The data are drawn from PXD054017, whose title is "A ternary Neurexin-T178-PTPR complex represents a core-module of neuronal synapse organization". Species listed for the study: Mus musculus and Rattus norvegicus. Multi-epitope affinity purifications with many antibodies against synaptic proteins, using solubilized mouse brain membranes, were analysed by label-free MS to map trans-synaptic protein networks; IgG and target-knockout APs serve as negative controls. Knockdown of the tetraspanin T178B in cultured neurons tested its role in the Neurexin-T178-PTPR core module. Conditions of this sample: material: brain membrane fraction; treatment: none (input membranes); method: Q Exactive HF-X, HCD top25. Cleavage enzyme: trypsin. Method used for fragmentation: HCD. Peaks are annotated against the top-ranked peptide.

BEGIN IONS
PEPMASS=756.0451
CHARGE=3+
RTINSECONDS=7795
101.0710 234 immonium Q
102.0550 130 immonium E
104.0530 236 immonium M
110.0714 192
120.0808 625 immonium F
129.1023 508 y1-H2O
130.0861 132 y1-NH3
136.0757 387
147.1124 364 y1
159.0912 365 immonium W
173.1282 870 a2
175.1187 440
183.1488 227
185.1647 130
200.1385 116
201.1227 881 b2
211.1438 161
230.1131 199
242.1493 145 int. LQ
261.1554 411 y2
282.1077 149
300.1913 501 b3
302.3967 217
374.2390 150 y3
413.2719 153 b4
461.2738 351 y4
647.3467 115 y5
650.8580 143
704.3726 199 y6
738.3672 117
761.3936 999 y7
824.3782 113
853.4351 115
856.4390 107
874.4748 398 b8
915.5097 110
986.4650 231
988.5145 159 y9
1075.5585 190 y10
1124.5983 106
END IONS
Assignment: TVVLQGFEMDASNLGGWSLNK (secure, 99%)
Mods: none | Calculated monoisotopic mass: 2265.1100 Da | Error: +1.5 ppm | Intensity explained: 71% | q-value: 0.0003 | Stretches of unproven order: T1-V2, Q5-E8, M9-A11, N13-L14